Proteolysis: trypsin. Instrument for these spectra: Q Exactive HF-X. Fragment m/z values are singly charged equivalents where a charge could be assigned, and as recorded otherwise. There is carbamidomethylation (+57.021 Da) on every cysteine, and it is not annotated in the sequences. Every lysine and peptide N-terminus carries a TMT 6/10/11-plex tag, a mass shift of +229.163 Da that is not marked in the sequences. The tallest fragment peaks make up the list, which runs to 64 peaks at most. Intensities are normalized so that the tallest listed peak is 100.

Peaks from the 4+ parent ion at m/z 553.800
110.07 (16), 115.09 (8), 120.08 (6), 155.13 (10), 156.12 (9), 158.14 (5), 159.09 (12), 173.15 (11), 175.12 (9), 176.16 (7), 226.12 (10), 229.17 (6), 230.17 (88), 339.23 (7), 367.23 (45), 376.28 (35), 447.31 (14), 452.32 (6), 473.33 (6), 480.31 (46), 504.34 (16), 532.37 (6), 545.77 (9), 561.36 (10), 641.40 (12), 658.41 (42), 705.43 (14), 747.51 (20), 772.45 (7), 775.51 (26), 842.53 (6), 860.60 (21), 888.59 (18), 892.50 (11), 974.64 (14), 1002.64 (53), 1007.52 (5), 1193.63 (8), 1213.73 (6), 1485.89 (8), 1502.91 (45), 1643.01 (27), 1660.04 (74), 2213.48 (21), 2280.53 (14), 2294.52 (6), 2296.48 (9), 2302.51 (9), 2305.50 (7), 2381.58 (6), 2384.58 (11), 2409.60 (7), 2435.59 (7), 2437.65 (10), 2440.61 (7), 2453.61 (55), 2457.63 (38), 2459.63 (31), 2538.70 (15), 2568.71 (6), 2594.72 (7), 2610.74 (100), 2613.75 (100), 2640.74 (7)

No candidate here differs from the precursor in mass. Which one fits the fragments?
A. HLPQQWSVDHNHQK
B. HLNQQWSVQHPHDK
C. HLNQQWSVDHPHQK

A; HLPQQWSVDHNHQK.

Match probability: 0.99
Fragment annotation:
ion	m/z
y1	376.28
y2	504.34
y3	641.40
y5	892.50
y6	1007.52
y8	1193.63
b1	367.23
b2	480.31
b4	705.43
a1	339.23
a2	452.32
imm H	110.07
imm W	159.09
intact tag	230.17